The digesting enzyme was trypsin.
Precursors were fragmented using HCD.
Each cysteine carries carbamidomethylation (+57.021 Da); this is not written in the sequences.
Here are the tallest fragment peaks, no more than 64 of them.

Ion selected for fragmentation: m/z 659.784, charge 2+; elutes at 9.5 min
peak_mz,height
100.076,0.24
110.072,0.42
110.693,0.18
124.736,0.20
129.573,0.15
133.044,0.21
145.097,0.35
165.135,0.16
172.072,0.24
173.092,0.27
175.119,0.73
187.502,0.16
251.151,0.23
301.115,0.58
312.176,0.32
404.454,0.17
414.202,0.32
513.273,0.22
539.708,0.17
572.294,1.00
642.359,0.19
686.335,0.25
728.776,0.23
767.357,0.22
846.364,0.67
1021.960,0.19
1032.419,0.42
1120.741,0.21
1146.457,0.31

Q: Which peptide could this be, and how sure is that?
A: ATNGECNPYHR
Est. probability: 0.99

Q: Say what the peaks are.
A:
y4: 572.294
y1: 175.119
y6: 846.364
internal NGE: 301.115
y8: 1032.419
immonium H: 110.072
a2: 145.097
y2: 312.176
y9: 1146.457
b2: 173.092
y5: 686.335
internal NG: 172.072
immonium C(cam): 133.044

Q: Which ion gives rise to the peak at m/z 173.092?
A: At m/z 173.092: b2, corresponding to the first 2 residues (AT), charge 1+.

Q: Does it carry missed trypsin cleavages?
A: None present.